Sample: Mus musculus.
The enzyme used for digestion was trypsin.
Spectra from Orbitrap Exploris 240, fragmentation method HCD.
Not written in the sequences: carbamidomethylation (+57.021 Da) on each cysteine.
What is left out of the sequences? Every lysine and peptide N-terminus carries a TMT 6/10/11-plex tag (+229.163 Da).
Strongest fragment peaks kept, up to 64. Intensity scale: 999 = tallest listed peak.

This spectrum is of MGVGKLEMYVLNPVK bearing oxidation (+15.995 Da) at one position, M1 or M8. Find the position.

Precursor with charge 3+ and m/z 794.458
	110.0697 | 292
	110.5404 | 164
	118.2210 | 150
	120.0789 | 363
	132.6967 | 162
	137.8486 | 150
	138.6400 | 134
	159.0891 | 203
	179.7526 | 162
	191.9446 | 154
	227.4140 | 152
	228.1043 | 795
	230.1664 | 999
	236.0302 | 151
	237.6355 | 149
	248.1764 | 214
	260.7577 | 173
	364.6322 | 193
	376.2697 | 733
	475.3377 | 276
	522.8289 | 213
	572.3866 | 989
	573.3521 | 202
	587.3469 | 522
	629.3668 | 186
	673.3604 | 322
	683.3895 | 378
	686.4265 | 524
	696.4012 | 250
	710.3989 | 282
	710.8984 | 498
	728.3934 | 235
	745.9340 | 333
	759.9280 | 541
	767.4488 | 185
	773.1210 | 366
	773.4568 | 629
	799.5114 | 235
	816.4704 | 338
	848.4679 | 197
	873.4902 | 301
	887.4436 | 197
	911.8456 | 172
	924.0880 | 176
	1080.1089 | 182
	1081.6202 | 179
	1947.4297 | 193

Agreement with b6^2+ at 522.8289 and b7^2+ at 587.3469 is found for M8 but not for M1. Result: site M8, MGVGKLEM(ox)YVLNPVK.

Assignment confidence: 99%
Fragment annotation: 230.1664 [whole tag] | 376.2697 [y1] | 475.3377 [y2] | 522.8289 [b6^2+] | 572.3866 [y3] | 587.3469 [b7^2+] | 686.4265 [y4] | 773.1210 [parent-CH4SO^3+] | 773.4568 [parent-CH4SO^3+ isotope] | 799.5114 [y5] | 848.4679 [b11^2+]